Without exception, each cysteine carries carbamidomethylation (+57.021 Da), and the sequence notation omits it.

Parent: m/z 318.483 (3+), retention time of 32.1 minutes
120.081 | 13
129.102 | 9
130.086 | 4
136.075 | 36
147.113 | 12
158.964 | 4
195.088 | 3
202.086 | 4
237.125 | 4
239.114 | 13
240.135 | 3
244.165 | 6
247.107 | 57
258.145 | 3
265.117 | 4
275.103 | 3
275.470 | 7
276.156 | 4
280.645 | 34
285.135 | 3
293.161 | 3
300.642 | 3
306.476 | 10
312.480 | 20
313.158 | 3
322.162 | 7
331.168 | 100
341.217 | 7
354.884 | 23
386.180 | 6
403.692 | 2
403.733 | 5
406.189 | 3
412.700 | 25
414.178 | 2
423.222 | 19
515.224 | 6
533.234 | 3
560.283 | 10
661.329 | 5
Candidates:
- EYTHFEK: confident, 99%
Chemical formula: C44H60N10O14 | Calculated monoisotopic mass: 952.4290 Da | Intensity explained: 71% | Bond coverage: 6 of 6 | From protein: Pre-mRNA-splicing factor cwf4 (cwf4, P87312) | Location: 282-288 | Precursor neutral mass: 952.427 Da | Stretches of unproven order: none
Peak identities:
120.081: imm. F
129.102: y(1)-H2O
130.086: y(1)-NH3
136.075: imm. Y
147.113: y(1)
239.114: int TH
258.145: y(2)-H2O
265.117: a(2)
275.103: b(2)-H2O
275.470: y(6) 3+
276.156: y(2)
280.645: y(4) 2+
285.135: int HF
312.480: parent-H2O 3+
322.162: y(5)-H2O 2+
331.168: y(5) 2+
386.180: int THF
403.692: y(6)-H2O 2+
412.700: y(6) 2+
414.178: int HFE
423.222: y(3)
515.224: int THFE
560.283: y(4)
661.329: y(5)

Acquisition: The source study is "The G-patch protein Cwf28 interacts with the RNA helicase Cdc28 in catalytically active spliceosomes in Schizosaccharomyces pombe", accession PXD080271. Taxon: Schizosaccharomyces pombe. The proteins were cleaved with trypsin. Instrument = LTQ Orbitrap Elite; fragmentation = HCD.